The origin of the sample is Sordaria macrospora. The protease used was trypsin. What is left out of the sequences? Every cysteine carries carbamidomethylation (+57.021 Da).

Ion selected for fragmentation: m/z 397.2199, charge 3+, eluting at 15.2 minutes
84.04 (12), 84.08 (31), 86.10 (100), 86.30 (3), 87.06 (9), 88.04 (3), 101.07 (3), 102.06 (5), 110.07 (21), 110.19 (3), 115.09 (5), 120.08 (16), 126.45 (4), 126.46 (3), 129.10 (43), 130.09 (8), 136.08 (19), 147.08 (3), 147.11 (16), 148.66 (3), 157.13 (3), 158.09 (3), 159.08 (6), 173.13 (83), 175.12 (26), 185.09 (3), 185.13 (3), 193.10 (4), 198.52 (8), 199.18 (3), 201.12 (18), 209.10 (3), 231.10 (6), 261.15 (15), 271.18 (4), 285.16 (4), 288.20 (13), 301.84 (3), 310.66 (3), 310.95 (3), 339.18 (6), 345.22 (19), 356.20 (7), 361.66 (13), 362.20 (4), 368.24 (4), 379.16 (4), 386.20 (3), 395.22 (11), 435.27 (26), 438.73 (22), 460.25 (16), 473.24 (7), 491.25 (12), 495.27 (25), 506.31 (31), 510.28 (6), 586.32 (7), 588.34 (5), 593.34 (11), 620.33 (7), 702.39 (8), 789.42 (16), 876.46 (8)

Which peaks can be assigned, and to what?
immonium K-NH3: 84.08
immonium L/I: 86.10
immonium N: 87.06
immonium D: 88.04
y1-NH3: 158.09
a2: 173.13
y1: 175.12
b2: 201.12
y2-NH3: 271.18
y2: 288.20
y3: 345.22
y7^2+: 395.22
y8^2+: 438.73
y4: 460.25
y9^2+: 495.27
y5: 588.34
y6: 702.39
y7: 789.42
y8: 876.46

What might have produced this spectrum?
1. SLLSSNKDGIR: high, 90%

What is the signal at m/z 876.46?
The peak at m/z 876.46 belongs to y8, i.e. the last 8 residues (SSNKDGIR), charge 1+.

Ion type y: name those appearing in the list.
y1, y2, y3, y4, y5, y6, y7, y8 and y9.